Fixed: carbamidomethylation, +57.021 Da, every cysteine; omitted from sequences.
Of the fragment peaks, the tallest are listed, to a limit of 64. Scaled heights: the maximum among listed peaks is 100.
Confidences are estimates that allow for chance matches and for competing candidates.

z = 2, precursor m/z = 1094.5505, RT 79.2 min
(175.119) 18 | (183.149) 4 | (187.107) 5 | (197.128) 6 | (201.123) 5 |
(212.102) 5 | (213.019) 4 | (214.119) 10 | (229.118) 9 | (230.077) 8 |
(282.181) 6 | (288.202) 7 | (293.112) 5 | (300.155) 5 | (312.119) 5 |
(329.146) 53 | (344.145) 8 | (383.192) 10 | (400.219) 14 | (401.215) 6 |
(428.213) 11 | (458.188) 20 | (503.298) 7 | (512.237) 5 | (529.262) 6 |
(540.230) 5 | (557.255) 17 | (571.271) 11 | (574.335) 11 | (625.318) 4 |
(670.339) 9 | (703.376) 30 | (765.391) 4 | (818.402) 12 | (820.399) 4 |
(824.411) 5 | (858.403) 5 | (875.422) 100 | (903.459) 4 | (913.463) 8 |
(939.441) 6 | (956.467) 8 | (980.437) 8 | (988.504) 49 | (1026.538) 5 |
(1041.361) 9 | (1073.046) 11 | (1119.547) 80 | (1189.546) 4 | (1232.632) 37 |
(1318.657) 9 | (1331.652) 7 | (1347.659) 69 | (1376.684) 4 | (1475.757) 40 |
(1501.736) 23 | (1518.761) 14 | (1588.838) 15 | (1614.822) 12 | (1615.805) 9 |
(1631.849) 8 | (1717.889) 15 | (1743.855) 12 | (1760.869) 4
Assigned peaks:
m/z 175.119: y1
m/z 288.202: y2
m/z 503.298: y4
m/z 574.335: y5
m/z 703.376: y6
m/z 818.402: y7
m/z 875.422: y8
m/z 988.504: y9
m/z 1119.547: y10
m/z 1232.632: y11
m/z 1347.659: y12
m/z 1518.761: y13
m/z 1631.849: y14
m/z 1760.869: y15
m/z 214.119: b2
m/z 329.146: b3
m/z 428.213: b4
m/z 557.255: b5
m/z 670.339: b6
m/z 956.467: b8
m/z 858.403: y8-NH3
m/z 1501.736: y13-NH3
m/z 1614.822: y14-NH3
m/z 1743.855: y15-NH3
m/z 312.119: b3-NH3
m/z 540.230: b5-NH3
m/z 824.411: b7-NH3
m/z 939.441: b8-NH3
m/z 400.219: a4
m/z 529.262: a5
m/z 201.123: internal-VE-CO
m/z 229.118: internal-VE
m/z 230.077: internal-ND
m/z 344.145: internal-DVE
m/z 458.188: internal-NDVE
Proposed sequence: VNDVEIK[+43.0058]DIMIGDEASQLR, 0.90
Chemical formula: C91H154N26O34S
Calculated mass: 2187.0841 Da
Share of listed intensity explained: 75%
Bond coverage: 16 of 18
Species: Dreissena polymorpha
Residues the ladder does not order: V1-N2, S16-Q17

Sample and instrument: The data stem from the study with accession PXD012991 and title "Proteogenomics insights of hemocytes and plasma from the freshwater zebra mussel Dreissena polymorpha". The sample comes from Dreissena polymorpha. Proteins run briefly into SDS-PAGE, excised as a single band, trypsin digested; peptides analysed by LC-MS/MS on a Q Exactive HF. Protease: trypsin.